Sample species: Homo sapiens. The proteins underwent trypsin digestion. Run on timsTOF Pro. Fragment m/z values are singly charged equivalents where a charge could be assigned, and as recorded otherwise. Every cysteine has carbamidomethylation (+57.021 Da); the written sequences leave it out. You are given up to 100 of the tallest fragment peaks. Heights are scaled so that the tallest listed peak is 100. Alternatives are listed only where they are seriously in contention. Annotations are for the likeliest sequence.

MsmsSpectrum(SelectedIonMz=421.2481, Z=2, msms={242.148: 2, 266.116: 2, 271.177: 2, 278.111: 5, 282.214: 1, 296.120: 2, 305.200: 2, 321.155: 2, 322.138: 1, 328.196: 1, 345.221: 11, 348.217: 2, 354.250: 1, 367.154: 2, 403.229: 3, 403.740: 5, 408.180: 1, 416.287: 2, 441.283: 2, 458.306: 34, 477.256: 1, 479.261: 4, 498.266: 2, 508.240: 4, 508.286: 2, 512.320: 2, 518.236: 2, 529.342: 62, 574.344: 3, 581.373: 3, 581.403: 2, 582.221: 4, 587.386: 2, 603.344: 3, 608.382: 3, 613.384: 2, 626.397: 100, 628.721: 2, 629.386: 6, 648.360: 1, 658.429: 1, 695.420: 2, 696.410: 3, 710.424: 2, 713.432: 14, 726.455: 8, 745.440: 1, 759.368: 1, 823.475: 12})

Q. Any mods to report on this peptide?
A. No, there is none to report.

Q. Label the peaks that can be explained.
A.
345.221	y3 +GLR
458.306	y4 +L
529.342	y5 +A
626.397	y6 +P
713.432	y7 +S
271.177	y2-NH3
328.196	y3-NH3
441.283	y4-NH3
512.320	y5-NH3
695.420	y7-H2O
696.410	y7-NH3
348.217	y7-H2O^2
296.120	b3-NH3
367.154	b4-NH3
479.261	b5-H2O
242.148	internal ALG

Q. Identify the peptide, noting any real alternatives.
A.
1. QSPALGLR: 99%

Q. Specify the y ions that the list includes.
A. y3, y4, y5, y6 and y7.

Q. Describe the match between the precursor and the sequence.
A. Using the theoretical m/z of 421.2482, one obtains an error of -0.1 ppm.